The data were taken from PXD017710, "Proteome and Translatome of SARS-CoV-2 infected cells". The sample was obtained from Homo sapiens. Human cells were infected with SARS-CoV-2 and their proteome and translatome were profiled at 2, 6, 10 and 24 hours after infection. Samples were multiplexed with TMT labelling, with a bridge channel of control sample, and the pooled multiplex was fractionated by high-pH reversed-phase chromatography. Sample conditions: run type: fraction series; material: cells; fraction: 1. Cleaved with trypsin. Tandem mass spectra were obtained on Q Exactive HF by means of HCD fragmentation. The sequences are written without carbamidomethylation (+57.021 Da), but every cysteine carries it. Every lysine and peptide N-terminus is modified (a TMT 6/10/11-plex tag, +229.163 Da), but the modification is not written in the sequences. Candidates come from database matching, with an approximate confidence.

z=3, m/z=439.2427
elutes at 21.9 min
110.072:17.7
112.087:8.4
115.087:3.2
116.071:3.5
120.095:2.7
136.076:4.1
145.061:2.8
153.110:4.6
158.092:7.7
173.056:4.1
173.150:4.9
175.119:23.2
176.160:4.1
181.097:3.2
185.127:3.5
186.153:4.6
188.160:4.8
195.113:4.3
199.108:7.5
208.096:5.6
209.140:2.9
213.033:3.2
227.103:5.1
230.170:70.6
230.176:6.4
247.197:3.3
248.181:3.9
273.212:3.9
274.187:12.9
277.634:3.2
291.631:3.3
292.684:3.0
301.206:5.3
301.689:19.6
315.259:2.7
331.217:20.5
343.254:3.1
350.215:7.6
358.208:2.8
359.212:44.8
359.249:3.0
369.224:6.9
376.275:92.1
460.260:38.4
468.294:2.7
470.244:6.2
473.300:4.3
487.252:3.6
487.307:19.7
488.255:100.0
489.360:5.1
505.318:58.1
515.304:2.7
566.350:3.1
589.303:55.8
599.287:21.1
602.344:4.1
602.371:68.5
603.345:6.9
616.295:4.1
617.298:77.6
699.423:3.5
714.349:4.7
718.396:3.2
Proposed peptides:
1. EEEPPEK | 0.99
Mods: only the fixed ones
Cleavages seen: 6 of 6
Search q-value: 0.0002
Source protein: SAP domain-containing ribonucleoprotein (SARNP, P82979)
Organism: Homo sapiens
Observed mass: 1314.706 Da
Fragment annotation: 195.113 internal-PP, 199.108 internal-EP-CO, 227.103 internal-EP, 230.170 cleaved tag, 292.684 y3-H2O++, 301.689 y3++, 331.217 a1, 350.215 y4++, 359.212 b1, 359.249 y1-NH3, 376.275 y1, 460.260 a2, 470.244 b2-H2O, 487.307 y2-H2O, 488.255 b2, 505.318 y2, 589.303 a3, 599.287 b3-H2O, 602.371 y3, 617.298 b3, 699.423 y4, 714.349 b4